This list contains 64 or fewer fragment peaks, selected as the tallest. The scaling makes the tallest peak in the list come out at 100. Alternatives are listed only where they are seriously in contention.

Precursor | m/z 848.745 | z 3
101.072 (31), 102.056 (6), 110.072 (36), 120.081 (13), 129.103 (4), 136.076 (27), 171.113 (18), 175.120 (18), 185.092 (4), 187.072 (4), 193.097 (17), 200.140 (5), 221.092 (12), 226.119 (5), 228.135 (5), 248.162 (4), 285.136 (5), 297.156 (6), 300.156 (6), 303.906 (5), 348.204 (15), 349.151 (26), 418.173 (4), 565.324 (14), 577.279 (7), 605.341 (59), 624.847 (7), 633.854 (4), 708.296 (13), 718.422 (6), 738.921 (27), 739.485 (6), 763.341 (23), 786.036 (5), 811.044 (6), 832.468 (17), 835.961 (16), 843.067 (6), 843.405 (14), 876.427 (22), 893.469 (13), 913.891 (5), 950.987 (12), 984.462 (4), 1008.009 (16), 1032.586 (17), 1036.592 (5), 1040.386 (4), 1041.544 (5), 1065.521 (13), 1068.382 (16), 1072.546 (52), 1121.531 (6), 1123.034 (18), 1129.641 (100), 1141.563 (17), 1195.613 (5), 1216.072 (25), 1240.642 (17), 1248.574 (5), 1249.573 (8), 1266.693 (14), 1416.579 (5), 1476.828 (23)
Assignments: 175.120 y1, 605.341 y5, 718.422 y6, 832.468 y7, 1032.586 y9, 1129.641 y10, 565.324 y10^2, 1266.693 y11, 633.854 y11^2, 1476.828 y13, 738.921 y13^2, 835.961 y15^2, 893.469 y16^2, 950.987 y17^2, 1008.009 y18^2, 1065.521 y19^2, 1123.034 y20^2, 1216.072 y22^2, 811.044 y22^3, 171.113 b2, 300.156 b3, 1068.382 b10, 708.296 b13^2, 913.891 b17^2, 624.847 y11-H2O^2, 1040.386 a10, 843.067 precursor-NH3^3, 185.092 int(PS), 187.072 int(GE), 193.097 int(YG-CO), 200.140 int(LN-CO), 221.092 int(YG), 228.135 int(LN), 348.204 int(HPL), 102.056 imm(E), 110.072 imm(H), 136.076 imm(Y), 843.405 precursor-NH3^3 iso1
Call: IGEDDNDDGHPLHPSLNIPYGIR (99%)
Modifications: none
Monoisotopic mass: 2543.2041 Da
Share of listed intensity explained: 68%
Bonds covered: 16 of 22
Protein: Proline-rich protein 27 (PRR27, Q6MZM9)
Residues: 23-45
Protein's organism: Homo sapiens
Precursor neutral mass: 2543.213 Da
Order not fixed by the main ion series: G9-H10, P11-L12, S15-L16, P19-I22

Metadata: In terms of species, the sample is from Homo sapiens. The sample: material: stimulated saliva; extract: LysC and trypsin digest; method: nano-LC C18 reversed phase, Q Exactive HF, top12 DDA HCD. Fragmentation type: HCD.